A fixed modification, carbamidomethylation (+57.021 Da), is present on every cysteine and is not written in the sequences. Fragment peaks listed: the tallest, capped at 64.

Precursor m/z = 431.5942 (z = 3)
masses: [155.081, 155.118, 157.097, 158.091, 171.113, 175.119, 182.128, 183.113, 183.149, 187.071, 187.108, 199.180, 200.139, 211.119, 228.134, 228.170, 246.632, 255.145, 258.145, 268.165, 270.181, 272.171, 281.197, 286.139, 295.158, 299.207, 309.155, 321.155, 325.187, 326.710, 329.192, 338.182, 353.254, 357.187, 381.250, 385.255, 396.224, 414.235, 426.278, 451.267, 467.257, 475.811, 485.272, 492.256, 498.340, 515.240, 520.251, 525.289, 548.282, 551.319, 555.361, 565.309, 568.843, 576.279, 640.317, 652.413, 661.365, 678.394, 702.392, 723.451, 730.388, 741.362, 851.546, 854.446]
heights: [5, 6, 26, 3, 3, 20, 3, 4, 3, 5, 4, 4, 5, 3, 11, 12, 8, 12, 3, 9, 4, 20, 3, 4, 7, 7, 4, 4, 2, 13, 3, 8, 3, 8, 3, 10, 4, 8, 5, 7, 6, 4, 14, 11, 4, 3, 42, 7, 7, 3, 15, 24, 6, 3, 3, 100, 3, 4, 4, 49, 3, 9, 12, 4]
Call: GVADVKAPGIIPR
Chance of being right: 99%
Alternative assignments: n/a
Molecular formula: C58H101N17O16; Explained intensity: 61%; Backbone bonds with an ion: 11 of 12; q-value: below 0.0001; From protein: ATP synthase subunit alpha (atpA, Q5LNN9); Species: Ruegeria pomeroyi; Observed mass: 1291.761 Da
What each peak is: int PG at 155.081 | b2 at 157.097 | y1-NH3 at 158.091 | int VA at 171.113 | y1 at 175.119 | int AD at 187.071 | a3 at 200.139 | b3 at 228.134 | int VK at 228.170 | y2-NH3 at 255.145 | int PGI at 268.165 | y2 at 272.171 | int VAD at 286.139 | int VKA at 299.207 | y6^2+ at 326.710 | int PGII at 381.250 | y3 at 385.255 | int ADVK at 414.235 | y8^2+ at 426.278 | y9^2+ at 475.811 | y4 at 498.340 | b12-NH3^2+ at 551.319 | y5 at 555.361 | y11^2+ at 568.843 | y6 at 652.413 | y7 at 723.451 | y8 at 851.546
Likely co-fragmented peptide: AREYPLNLYR, charge 3, m/z 432.23; its peaks: y2 at 338.182 | b3 at 357.187 | y3 at 451.267 | b4 at 520.251 | y4 at 565.309 | y5 at 678.394 | b6 at 730.388

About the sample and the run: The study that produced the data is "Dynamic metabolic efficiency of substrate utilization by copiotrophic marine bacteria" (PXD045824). The study covers Alteromonas macleodii and Ruegeria pomeroyi DSS-3. Experimental condition: strain: DSS-3; material: cells; medium: glucose + acetate. The digest was prepared with trypsin. Which instrument? Orbitrap Fusion.